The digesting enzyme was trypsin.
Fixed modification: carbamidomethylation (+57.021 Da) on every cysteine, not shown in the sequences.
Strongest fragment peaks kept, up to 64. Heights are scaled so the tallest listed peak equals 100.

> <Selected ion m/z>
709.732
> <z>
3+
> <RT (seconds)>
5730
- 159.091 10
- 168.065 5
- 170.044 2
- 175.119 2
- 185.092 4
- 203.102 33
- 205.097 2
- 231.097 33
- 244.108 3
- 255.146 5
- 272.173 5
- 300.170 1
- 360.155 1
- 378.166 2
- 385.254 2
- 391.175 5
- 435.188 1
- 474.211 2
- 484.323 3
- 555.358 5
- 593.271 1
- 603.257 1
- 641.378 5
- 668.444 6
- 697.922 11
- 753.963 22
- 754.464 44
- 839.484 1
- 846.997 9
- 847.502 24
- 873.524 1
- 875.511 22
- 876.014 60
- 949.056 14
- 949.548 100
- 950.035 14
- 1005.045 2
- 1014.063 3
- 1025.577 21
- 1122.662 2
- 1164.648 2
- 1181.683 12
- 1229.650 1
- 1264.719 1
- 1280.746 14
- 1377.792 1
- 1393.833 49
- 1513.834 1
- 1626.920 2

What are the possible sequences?
  TEFGWLLVRPMEIAVIPR - 0.99

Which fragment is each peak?
175.119 is y1 | 272.173 is y2 | 385.254 is y3 | 484.323 is y4 | 555.358 is y5 | 668.444 is y6 | 1025.577 is y9 | 1181.683 is y10 | 1280.746 is y11 | 1393.833 is y12 | 753.963 is y13++ | 846.997 is y14++ | 875.511 is y15++ | 949.056 is y16++ | 231.097 is b2 | 378.166 is b3 | 435.188 is b4 | 255.146 is y2-NH3 | 1164.648 is y10-NH3 | 1005.045 is y17-NH3++ | 360.155 is b3-H2O | 603.257 is b5-H2O | 203.102 is a2 | 205.097 is int. FG | 244.108 is int. GW | 300.170 is int. WL | 391.175 is int. FGW | 159.091 is imm W

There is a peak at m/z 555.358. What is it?
m/z 555.358 is labelled y5, which refers to the last 5 residues (AVIPR), charge 1+.

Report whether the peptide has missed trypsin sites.
There are none.

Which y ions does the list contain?
y1, y2, y3, y4, y5, y6, y9, y10, y11, y12, y13, y14, y15 and y16.

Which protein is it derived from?
homogentisate 1,2-dioxygenase (SMACR_00712, A0A8S8ZWT7), residues 176 to 193.